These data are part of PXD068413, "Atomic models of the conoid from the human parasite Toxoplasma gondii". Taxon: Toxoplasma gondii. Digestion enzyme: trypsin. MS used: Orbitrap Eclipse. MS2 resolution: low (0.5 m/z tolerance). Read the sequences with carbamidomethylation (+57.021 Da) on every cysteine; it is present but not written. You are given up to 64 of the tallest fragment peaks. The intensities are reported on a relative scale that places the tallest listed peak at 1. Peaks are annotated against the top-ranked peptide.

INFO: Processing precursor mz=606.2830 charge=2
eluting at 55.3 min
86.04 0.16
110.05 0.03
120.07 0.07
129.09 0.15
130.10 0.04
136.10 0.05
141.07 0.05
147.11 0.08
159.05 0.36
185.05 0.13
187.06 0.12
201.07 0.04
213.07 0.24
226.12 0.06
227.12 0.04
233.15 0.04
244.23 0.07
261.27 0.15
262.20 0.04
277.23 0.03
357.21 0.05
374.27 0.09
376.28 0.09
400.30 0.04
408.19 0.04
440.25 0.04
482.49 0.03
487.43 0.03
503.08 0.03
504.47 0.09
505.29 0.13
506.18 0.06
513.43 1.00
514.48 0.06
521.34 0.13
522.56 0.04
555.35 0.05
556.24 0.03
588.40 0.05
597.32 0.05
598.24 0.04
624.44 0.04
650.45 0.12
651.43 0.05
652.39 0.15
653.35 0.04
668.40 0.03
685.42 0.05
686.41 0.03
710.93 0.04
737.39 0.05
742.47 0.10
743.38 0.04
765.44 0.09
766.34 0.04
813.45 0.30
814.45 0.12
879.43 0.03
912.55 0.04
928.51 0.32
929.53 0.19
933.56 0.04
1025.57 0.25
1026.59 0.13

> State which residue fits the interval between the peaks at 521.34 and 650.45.
The separation is 129.11, consistent with glutamate (E) at residue mass 129.04.

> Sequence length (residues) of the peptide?
Number of residues: 10.

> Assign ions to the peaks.
- 147.11: y1
- 261.27: y2
- 374.27: y3
- 521.34: y4
- 650.45: y5
- 813.45: y6
- 928.51: y7
- 1025.57: y8
- 513.43: y8 2+
- 187.06: b2
- 129.09: y1-H2O
- 244.23: y2-NH3
- 357.21: y3-NH3
- 933.56: b8-H2O
- 159.05: a2
- 504.47: y8-H2O 2+ or y4-NH3
- 597.32: precursor-H2O 2+
- 86.04: imm. L/I
- 120.07: imm. F
- 136.10: imm. Y
- 651.43: y5 iso1
- 814.45: y6 iso1
- 929.53: y7 iso1
- 1026.59: y8 iso1

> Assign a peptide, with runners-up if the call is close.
{"DAPDYEFLNK": "99%"}